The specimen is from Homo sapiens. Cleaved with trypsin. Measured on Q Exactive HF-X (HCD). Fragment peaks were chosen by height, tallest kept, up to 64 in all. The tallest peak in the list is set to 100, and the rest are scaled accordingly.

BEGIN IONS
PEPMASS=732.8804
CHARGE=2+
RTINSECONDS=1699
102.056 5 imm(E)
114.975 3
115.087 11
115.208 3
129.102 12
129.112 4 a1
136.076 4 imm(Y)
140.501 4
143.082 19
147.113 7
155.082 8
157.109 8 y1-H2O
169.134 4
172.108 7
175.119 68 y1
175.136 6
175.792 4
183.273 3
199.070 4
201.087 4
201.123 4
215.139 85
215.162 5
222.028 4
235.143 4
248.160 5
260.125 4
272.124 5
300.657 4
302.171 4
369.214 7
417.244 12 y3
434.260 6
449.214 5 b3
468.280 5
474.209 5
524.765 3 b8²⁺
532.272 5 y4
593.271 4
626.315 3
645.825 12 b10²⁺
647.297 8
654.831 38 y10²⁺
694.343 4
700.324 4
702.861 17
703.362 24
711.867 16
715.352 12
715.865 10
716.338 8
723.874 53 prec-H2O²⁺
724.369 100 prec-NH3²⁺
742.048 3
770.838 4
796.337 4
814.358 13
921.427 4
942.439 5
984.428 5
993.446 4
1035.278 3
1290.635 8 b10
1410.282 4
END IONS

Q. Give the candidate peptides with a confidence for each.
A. RYESQLRDLER
ID confidence: very likely

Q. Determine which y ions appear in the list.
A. y1, y3, y4 and y10.

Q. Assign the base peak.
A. The peak at m/z 724.369 is assigned to prec-NH3²⁺, which represents the whole peptide after loss of ammonia.